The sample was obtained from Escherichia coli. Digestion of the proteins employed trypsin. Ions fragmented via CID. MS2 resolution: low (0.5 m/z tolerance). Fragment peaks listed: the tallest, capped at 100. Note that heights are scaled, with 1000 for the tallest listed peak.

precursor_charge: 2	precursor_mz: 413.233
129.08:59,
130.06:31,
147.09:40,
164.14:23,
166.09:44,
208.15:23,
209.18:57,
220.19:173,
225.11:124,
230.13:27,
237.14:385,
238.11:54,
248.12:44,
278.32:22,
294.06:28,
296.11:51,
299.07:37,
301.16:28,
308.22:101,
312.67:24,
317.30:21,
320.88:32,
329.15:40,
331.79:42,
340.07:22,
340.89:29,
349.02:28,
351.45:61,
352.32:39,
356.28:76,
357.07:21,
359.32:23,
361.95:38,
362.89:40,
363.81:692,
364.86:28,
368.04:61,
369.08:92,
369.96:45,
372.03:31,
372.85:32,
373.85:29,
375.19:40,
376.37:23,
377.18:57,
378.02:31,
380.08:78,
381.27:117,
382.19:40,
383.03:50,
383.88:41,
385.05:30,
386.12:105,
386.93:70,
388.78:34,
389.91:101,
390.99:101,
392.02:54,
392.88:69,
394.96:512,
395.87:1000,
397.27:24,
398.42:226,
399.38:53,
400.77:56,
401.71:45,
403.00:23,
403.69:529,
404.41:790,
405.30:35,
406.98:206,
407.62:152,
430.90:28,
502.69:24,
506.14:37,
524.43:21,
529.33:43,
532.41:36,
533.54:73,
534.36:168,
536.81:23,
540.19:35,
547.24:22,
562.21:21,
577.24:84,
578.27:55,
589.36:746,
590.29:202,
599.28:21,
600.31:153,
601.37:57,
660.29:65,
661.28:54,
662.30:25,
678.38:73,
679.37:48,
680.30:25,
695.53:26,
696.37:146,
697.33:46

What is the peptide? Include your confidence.
VHGGNITK, high

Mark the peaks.
147.09 y1 +K | 248.12 y2 +T | 532.41 y5 +GNI | 589.36 y6 +G | 363.81 y7^2 +H | 237.14 b2 +VH | 294.06 b3 +G | 209.18 a2 | 404.41 parent-18^2 | 590.29 y6 M+1

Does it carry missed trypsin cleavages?
Zero.